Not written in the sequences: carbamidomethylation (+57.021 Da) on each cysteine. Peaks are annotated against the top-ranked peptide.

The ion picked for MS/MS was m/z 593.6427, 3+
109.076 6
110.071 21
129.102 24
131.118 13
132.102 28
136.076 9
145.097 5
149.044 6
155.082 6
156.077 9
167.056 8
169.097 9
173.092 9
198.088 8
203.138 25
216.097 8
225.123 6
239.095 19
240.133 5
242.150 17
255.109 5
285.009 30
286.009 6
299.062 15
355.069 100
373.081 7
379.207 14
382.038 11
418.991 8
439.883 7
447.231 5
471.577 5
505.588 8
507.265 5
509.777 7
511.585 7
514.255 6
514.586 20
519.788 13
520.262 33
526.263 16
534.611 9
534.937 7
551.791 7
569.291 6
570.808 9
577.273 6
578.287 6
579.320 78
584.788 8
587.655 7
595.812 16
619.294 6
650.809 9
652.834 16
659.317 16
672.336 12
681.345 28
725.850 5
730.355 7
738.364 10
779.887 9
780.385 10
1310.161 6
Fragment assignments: 110.071 (immonium H), 132.102 (y1), 203.138 (y2), 225.123 (b2-NH3), 242.150 (b2), 379.207 (b3), 507.265 (b5), 509.777 (b10²⁺), 551.791 (b11-NH3²⁺), 595.812 (b12²⁺), 652.834 (b13²⁺), 672.336 (y14²⁺), 681.345 (b14²⁺), 738.364 (b15²⁺), 779.887 (b16-H2O²⁺), 780.385 (b16-NH3²⁺)
Possible identities:
  LQHGAKPNATTANGNTAL	0.99
Precursor mass error: -0.5 ppm | Share of listed intensity explained: 27% | Bonds covered: 11 of 17 | Protein: Ankyrin-2 (ANK2, Q01484) | Position in protein: 781-798 | Organism: Homo sapiens | Measured neutral mass: 1777.906 Da

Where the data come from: This one is from Homo sapiens. Sample conditions: material: prefrontal cortex, sarkosyl-insoluble filament extract; clinical group: FTLD-TDP type C; extract: sarkosyl-insoluble, chymotrypsin digest; fraction: 4. Protein digestion was performed with chymotrypsin. Fragment spectra were generated by HCD and measured on Q Exactive Plus.